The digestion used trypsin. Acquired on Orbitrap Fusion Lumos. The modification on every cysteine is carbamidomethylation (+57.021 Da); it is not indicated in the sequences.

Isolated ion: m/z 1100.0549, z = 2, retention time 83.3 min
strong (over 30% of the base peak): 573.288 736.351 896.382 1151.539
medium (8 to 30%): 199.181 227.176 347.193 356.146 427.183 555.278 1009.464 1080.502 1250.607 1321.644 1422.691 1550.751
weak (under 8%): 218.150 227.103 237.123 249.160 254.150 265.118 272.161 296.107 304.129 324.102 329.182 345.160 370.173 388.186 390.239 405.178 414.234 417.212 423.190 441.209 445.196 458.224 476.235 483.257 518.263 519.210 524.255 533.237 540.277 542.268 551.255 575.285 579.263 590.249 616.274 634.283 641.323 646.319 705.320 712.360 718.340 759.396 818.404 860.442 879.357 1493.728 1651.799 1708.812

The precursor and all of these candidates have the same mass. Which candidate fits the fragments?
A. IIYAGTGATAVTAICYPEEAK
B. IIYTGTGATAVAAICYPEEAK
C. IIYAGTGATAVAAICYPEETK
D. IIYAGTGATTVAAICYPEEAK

B. b and y ions that find a matching peak: 10 for A, 18 for B, 2 for C and 12 for D.

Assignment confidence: near certain
Peak identities:
| m/z | ion |
|---|---|
| 573.288 | y5 |
| 1151.539 | y10 |
| 896.382 | y7 |
| 736.351 | y6 |
| 1080.502 | y9 |
| 199.181 | a2 |
| 1250.607 | y11 |
| 227.176 | b2 |
| 1009.464 | y8 |
| 1422.691 | y13 |
| 356.146 | int. PEE |
| 427.183 | int. PEEA |
| 1321.644 | y12 |
| 1550.751 | y15 |
| 555.278 | y5-H2O |
| 347.193 | y3 |
| 265.118 | int. YT |
| 329.182 | y3-H2O |
| 227.103 | int. PE |
| 476.235 | y4 |
| 1493.728 | y14 |
| 237.123 | int. YT-CO |
| 1651.799 | y16 |
| 218.150 | y2 |
| 718.340 | y6-H2O |
| 759.396 | b8-H2O |
| 254.150 | int. TAV-H2O |
| 519.210 | int. YPEE |
| 390.239 | b3 |
| 296.107 | int. CY-CO |
| 879.357 | y7-NH3 |
| 1708.812 | y17 |
| 423.190 | int. YTGT |
| 272.161 | int. TAV |
| 324.102 | int. CY |
| 345.160 | int. AIC |
| 458.224 | y4-H2O |